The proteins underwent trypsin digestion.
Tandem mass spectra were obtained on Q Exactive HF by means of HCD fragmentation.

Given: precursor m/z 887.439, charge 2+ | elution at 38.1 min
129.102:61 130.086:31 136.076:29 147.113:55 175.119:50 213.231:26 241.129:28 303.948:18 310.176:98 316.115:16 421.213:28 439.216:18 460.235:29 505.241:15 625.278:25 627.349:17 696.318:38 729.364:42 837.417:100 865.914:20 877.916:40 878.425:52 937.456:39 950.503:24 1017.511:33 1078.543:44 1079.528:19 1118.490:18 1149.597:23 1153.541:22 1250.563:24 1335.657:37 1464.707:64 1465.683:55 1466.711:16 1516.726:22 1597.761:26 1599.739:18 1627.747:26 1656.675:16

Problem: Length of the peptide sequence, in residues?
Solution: Length: 15 residues.

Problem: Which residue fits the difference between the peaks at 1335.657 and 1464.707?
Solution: It works out to 129.050, which fits glutamate (E) (residue mass 129.043).

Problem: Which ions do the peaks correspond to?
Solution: 129.102 [y1-H2O], 130.086 [y1-NH3], 136.076 [immonium Y], 147.113 [y1], 241.129 [b2-NH3], 310.176 [y2], 316.115 [GEE internal], 421.213 [b3], 439.216 [y3], 460.235 [y8-H2O²⁺], 505.241 [b4-NH3], 625.278 [y5], 696.318 [y6], 837.417 [b7], 878.425 [prec-H2O²⁺], 937.456 [y8], 950.503 [b8], 1078.543 [b9], 1149.597 [b10], 1153.541 [y10], 1335.657 [b12], 1464.707 [b13], 1516.726 [y13], 1627.747 [b14]

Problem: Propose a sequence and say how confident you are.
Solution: TRYTVTDLQAGEEYK (99%)

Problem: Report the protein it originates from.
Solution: Titin (Ttn, A2ASS6), residues 30100 to 30114.

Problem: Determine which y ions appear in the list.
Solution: y1, y2, y3, y5, y6, y8, y10 and y13.

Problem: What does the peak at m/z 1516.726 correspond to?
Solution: At m/z 1516.726 the ion is y13, which denotes the last 13 residues (YTVTDLQAGEEYK), charge 1+.

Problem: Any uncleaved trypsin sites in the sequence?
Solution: Count: 1. Location: after R2.